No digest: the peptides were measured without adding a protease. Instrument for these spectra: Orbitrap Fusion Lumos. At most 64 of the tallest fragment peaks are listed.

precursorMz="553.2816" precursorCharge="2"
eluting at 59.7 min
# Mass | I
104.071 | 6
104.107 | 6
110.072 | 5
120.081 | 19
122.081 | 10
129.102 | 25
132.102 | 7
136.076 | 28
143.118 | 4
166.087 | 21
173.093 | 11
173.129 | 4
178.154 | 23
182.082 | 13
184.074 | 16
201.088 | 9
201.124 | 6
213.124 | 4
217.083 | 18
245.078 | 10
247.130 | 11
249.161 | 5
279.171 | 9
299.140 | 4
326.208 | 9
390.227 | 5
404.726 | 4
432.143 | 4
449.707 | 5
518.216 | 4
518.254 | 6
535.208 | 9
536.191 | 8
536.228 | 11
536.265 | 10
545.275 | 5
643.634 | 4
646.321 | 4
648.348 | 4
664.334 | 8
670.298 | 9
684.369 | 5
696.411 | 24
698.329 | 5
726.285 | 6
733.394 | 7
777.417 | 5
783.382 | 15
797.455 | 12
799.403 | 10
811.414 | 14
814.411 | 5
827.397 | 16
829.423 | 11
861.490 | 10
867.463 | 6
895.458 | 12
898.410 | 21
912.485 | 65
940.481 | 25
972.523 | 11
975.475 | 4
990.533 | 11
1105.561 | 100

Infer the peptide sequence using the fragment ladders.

With a charge of 2+, the precursor at m/z 553.2816 amounts to 1104.549 Da as a neutral molecule.

From the C-terminus, the y series, with water plus one proton (19.018) as its origin:
y1 166.087: +147.069 = F
y2 279.171: +113.084 = L/I
y 733.394: +454.223 = unidentified residues
y 861.490: +128.096 = K
y 990.533: +129.043 = E
From the final y ion to the whole peptide (MH+): 115.02 = D

b fragments, read from the N-terminus, starting with one proton (1.007):
b2 245.078: +244.071 = a gap that fits D + E, or M(+15.99) + P (order open)
b 664.334: +419.256 = unidentified residues
b 827.397: +163.063 = Y
b 940.481: +113.084 = L/I
Final b -> MH+ less water: 147.06 = F

Given the precursor mass, the b ion at 664.334 and the y ion at 733.394 break bonds that are 291.16 apart: a gap that fits K + Y (order open)

Putting the steps together: DEK<291.16>YLF. This is not a full sequence. Any L could be I.

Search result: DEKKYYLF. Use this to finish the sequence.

The gap of 291.16 is KY, calculated 291.158.
The whole peptide comes to 1104.549 Da, against 1104.549 measured.

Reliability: almost certain, 99%
Fragment matches: 120.081: immonium F | 136.076: immonium Y | 166.087: y(1) | 217.083: a(2) | 245.078: b(2) | 279.171: y(2) | 646.321: b(5)-H2O | 664.334: b(5) | 733.394: y(5) | 799.403: a(6) | 827.397: b(6) | 861.490: y(6) | 912.485: a(7) | 940.481: b(7) | 972.523: y(7)-H2O | 990.533: y(7) | 1105.561: precursor